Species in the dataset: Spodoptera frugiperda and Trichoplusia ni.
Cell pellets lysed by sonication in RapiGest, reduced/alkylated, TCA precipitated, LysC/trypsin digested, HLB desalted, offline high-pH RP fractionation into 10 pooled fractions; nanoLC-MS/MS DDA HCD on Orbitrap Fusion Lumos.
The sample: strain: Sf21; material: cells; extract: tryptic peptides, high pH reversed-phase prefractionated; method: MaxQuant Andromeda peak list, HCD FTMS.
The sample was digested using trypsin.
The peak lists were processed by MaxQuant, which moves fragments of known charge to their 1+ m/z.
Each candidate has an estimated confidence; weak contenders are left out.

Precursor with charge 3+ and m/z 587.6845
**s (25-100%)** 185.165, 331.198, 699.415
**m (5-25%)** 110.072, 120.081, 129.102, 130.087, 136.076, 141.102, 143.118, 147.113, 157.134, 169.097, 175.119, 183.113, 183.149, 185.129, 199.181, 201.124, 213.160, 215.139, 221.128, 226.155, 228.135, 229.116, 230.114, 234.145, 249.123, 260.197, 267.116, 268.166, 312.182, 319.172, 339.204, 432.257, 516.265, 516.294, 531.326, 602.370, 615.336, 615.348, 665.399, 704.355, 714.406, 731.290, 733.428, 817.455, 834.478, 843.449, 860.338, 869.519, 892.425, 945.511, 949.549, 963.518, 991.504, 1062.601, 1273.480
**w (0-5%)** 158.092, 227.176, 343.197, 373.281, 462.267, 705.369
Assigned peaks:
- y1-NH3, 158.092
- y1, 175.119
- b2, 226.155
- GIP internal, 268.166
- y3, 319.172
- PIQ internal, 339.204
- y4, 432.257
- y5, 531.326
- b6, 665.399
- y7, 699.415
- y9, 869.519
- b9, 949.549
Proposed sequence: KPTPIQVQGIPAVLSGR
Certainty: high, 99%
Modified residues: none
Elemental formula: C79H137N23O22
Bonds covered: 9 of 16
Residues whose order the peaks leave open: K1-P2, T3-Q6, V7-Q8, P11-A12, S15-G16